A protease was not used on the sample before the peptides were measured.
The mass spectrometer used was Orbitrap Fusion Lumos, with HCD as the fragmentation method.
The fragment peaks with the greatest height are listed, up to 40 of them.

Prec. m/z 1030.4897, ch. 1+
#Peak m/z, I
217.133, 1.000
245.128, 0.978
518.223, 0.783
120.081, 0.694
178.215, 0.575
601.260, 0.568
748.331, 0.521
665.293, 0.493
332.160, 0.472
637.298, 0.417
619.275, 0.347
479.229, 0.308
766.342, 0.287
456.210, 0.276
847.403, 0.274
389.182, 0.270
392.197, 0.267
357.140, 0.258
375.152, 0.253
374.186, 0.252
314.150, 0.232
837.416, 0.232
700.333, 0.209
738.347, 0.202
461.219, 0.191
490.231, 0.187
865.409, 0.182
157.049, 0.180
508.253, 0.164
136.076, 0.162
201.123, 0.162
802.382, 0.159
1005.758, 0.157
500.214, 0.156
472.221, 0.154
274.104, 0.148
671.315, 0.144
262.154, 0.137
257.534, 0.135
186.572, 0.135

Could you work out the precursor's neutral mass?
Multiplying (m/z − 1.00728) by 1 gives a neutral mass of 1029.482 Da.

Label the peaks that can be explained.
{"245.128": "b2 +FP", "392.197": "b3 +F", "479.229": "b4 +S", "665.293": "b6 +GE", "766.342": "b7 +T", "865.409": "b8 +V", "461.219": "b4-H2O", "748.331": "b7-H2O", "847.403": "b8-H2O", "217.133": "a2", "637.298": "a6", "738.347": "a7", "837.416": "a8", "201.123": "int. TV", "274.104": "int. SGE", "314.150": "int. PFS-H2O", "332.160": "int. PFS", "375.152": "int. SGET", "389.182": "int. PFSG", "518.223": "int. PFSGE", "619.275": "int. PFSGET", "120.081": "imm. F"}

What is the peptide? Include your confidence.
FPFSGETVF
How sure: confident

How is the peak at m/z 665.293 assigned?
m/z 665.293 is labelled b6, which refers to the first 6 residues (FPFSGE), charge 1+.

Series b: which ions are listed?
b2, b3, b4, b6, b7 and b8.